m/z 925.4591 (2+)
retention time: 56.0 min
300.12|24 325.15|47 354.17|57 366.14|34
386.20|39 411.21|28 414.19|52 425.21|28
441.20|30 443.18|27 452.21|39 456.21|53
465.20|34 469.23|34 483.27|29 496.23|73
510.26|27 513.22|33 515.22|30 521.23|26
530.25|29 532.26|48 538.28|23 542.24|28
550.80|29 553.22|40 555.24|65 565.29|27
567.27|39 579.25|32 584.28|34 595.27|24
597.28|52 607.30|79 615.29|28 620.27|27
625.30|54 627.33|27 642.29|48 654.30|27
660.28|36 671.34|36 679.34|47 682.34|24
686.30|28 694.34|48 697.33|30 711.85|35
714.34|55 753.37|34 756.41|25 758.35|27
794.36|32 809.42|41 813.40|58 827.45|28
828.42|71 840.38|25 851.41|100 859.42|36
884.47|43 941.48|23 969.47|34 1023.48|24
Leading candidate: FQLTHSLGGGTGSGM(ox)GTLL (probable, 90%)
Mods: oxidation on M15
Molecular formula: C79H128N22O27S
Calculated monoisotopic mass: 1848.9040 Da
Mass error: -0.2 ppm
Bond coverage: 4 of 18
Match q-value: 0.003
Neutral mass: 1848.904 Da
Order taken from the database: F1-H5, S6-L7, G10-L19
Peak assignments: 627.33 = b5 | 697.33 = b6-NH3 | 794.36 = b17-H2O 2+ | 827.45 = b7 | 884.47 = b8 | 941.48 = b9 | 1023.48 = y12

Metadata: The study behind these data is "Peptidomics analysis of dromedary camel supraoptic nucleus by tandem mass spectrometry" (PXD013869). The sample was obtained from Camelus dromedarius. The sample: run type: fraction series; material: supraoptic nucleus; setting: winter; extract: aqueous 2,5-dihydroxybenzoic acid extract, C18 HPLC fraction. The workflow contained no protease digestion step. MS/MS acquired on impact HD.